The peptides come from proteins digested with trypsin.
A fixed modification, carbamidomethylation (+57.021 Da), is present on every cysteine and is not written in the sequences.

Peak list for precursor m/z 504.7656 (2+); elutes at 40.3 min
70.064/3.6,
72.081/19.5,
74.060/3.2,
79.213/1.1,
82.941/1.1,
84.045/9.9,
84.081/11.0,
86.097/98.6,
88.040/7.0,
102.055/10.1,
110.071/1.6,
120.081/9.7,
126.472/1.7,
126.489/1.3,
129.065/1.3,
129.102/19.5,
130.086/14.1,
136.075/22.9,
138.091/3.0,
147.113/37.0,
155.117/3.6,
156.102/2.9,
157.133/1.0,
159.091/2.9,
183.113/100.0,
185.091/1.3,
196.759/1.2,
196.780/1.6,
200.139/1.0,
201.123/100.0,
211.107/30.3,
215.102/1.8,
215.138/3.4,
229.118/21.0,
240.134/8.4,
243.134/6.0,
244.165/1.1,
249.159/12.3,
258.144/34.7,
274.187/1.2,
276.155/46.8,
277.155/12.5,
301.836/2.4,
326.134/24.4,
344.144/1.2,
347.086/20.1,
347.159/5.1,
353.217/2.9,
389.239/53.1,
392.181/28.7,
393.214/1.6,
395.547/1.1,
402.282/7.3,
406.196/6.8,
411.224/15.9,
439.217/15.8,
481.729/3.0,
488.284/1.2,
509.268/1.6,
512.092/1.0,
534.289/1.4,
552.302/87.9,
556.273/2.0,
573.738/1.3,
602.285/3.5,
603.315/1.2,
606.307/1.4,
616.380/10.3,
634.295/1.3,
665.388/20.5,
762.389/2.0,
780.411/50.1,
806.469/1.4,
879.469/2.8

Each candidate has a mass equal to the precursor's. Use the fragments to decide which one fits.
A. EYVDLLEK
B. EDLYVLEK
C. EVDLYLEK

EVDLYLEK (C).

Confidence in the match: 99%
Identified fragments: 147.11: y1+ | 276.16: y2+ | 389.24: y3+ | 552.30: y4+ | 665.39: y5+ | 780.41: y6+ | 229.12: b2+ | 344.14: b3+ | 129.10: y1-H2O+ | 130.09: y1-NH3+ | 258.14: y2-H2O+ | 534.29: y4-H2O+ | 211.11: b2-H2O+ | 326.13: b3-H2O+ | 439.22: b4-H2O+ | 602.29: b5-H2O+ | 102.06: a1+ | 201.12: a2+ | 215.10: int(VD) | 215.14: int(LE-CO) | 243.13: int(LE) | 249.16: int(LY-CO) | 277.16: int(LY) | 392.18: int(DLY) | 406.20: int(YLE) | 72.08: immonium V | 84.05: immonium E-H2O | 84.08: immonium K-NH3 | 86.10: immonium L/I | 88.04: immonium D | 136.08: immonium Y